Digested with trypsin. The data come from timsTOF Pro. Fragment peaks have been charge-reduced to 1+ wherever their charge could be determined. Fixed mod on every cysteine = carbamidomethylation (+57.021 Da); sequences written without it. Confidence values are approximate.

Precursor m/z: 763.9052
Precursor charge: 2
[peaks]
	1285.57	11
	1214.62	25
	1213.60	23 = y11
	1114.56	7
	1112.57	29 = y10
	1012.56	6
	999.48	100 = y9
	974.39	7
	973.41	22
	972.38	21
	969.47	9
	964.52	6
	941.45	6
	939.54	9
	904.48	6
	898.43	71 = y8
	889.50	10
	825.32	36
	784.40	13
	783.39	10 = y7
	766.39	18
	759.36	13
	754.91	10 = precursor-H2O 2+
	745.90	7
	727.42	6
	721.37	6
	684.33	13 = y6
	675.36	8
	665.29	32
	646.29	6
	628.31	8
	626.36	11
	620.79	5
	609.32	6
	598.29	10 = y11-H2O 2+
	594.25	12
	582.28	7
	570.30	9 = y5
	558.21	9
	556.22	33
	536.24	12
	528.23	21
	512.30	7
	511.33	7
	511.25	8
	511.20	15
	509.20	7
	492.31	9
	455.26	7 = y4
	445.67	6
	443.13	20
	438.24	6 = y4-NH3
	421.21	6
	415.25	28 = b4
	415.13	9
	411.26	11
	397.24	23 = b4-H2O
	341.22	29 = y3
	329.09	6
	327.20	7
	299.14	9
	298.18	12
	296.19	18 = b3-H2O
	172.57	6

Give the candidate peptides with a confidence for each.
VTITLTDVNDNPPK (prob. 99%)

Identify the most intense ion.
That's y9 at m/z 999.48, in other words the last 9 residues (TDVNDNPPK), charge 1+.

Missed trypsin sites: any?
Missed cleavages: none.

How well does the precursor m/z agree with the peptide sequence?
Calculation gives m/z 763.9067, hence an error of -1.9 ppm.

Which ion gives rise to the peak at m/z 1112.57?
The signal at m/z 1112.57 is annotated y10: the last 10 residues (LTDVNDNPPK), charge 1+.